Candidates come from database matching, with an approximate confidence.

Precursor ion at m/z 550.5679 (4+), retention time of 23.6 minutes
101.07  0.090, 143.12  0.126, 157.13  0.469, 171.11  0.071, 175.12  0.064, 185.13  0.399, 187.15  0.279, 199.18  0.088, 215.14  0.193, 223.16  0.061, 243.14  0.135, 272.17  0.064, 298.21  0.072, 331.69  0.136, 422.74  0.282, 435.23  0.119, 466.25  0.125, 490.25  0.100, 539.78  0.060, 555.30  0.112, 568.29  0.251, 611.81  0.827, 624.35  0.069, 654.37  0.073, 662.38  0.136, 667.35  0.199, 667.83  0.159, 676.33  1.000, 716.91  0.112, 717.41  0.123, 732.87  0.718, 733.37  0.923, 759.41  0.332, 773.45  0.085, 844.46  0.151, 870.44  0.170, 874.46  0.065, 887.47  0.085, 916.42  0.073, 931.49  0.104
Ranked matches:
* IRGNNVLVGPAAVEHLDRLR: 60%
Precursor neutral mass: 2198.242 Da
Fragment annotation:
- y1, 175.12
- b5, 555.30
- b6, 654.37
- y13^2, 716.91
- y13^2 iso1, 717.41
- y14^2, 773.45

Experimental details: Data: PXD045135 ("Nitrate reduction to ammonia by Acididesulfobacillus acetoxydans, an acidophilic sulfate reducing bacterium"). Material from Acididesulfobacillus acetoxydans was analysed. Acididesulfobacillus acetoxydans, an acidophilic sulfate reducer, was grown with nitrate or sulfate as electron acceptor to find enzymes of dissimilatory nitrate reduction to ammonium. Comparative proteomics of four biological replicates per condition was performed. The digestion used trypsin. Acquisition: HCD on Orbitrap Exploris 480.